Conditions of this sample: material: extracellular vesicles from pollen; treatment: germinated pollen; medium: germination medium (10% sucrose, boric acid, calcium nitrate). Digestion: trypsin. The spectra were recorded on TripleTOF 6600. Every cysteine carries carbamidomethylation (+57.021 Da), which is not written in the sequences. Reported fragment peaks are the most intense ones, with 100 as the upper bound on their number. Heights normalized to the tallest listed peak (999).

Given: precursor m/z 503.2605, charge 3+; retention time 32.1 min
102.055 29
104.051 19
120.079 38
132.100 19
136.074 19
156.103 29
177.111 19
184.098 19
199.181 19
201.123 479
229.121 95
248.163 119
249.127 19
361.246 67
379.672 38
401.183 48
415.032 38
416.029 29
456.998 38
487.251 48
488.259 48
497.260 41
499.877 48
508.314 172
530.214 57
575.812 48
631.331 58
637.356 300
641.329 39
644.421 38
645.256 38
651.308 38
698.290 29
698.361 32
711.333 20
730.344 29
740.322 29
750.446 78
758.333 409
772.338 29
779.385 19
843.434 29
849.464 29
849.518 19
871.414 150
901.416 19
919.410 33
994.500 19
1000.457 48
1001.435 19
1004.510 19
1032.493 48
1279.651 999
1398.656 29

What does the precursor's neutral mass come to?
The neutral mass is 1506.760 Da, from (m/z − 1.00728) × 3.

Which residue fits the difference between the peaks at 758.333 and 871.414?
For a gap of 113.081, the match is leucine or isoleucine (L/I), with residue mass 113.084.

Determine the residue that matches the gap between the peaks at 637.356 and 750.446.
They sit 113.090 apart, and that matches leucine or isoleucine (L/I) (residue mass 113.084).

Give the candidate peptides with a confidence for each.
{"DIERDEIEFITK": "99%"}

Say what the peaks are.
y10 (1279.651), a2 (201.123), b6 (758.333), y5 (637.356), y4 (508.314), b7 (871.414), y2 (248.163), b2 (229.121), y6 (750.446), y3 (361.246), y10-H2O²⁺ (631.331), b8 (1000.457), y9²⁺ (575.812), prec-H2O³⁺ (497.260), imm. F (120.079), b6²⁺ (379.672), imm. E (102.055), b6-H2O (740.322), y8 (994.500)